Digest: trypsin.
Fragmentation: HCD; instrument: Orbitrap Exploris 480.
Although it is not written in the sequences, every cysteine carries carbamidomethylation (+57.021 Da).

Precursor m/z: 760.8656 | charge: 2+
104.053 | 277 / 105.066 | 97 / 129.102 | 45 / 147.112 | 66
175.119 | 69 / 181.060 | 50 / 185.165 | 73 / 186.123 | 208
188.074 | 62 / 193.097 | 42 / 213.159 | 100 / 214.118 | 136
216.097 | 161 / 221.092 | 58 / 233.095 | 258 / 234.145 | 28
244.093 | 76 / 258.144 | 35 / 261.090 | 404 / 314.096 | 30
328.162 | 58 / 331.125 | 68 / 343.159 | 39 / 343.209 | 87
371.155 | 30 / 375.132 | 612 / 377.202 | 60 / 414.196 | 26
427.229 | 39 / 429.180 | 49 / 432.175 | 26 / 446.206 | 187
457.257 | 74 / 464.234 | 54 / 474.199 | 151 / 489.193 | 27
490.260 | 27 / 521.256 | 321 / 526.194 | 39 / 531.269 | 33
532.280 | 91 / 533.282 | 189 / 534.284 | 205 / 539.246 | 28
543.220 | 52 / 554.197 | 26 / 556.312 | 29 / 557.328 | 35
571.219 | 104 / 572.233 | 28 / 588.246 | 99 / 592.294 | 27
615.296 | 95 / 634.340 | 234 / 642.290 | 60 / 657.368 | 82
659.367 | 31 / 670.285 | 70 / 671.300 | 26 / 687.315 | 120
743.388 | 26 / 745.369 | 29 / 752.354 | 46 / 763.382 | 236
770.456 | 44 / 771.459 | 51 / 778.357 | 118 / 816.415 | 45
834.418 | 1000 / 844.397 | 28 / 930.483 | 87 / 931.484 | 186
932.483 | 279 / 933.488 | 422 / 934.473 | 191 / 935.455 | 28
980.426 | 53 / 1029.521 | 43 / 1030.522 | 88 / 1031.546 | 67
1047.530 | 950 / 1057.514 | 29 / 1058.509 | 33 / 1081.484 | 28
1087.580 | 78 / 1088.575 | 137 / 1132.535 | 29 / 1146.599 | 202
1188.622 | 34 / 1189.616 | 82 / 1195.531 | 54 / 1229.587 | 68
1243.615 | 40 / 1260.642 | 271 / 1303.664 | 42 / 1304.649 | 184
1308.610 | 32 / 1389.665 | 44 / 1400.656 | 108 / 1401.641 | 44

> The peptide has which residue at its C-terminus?
Lysine (K).

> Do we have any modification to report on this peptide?
No, none.

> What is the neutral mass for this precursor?
1519.717 Da [(m/z − 1.00728) × 2].

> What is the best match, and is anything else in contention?
MENVNVAEIGSTEK
Estimated confidence: 99%

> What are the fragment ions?
* 147.112 = y1 +K
* 377.202 = y3 +TE
* 464.234 = y4 +S
* 521.256 = y5 +G
* 634.340 = y6 +I
* 763.382 = y7 +E
* 834.418 = y8 +A
* 933.488 = y9 +V
* 1047.530 = y10 +N
* 1146.599 = y11 +V
* 1260.642 = y12 +N
* 261.090 = b2 +ME
* 375.132 = b3 +N
* 474.199 = b4 +V
* 588.246 = b5 +N
* 687.315 = b6 +V
* 129.102 = y1-H2O
* 258.144 = y2-H2O
* 745.369 = y7-H2O
* 816.415 = y8-H2O
* 1029.521 = y10-H2O
* 1243.615 = y12-NH3
* 571.219 = b5-NH3
* 670.285 = b6-NH3
* 233.095 = a2
* 446.206 = a4
* 752.354 = prec-NH3++
* 186.123 = internal NV-CO
* 214.118 = internal NV
* 244.093 = internal EN
* 328.162 = internal NVN
* 343.159 = internal ENV
* 414.196 = internal NVAE
* 427.229 = internal NVNV
* 104.053 = immonium M
Likely also present: SQDTGVCLTVNPAR/2 at m/z 759.37, with y1 175.119, b2 216.097, b3 331.125, y3 343.209, b4 432.175, b5 489.193, y6 657.368, y7 770.456, y8 930.483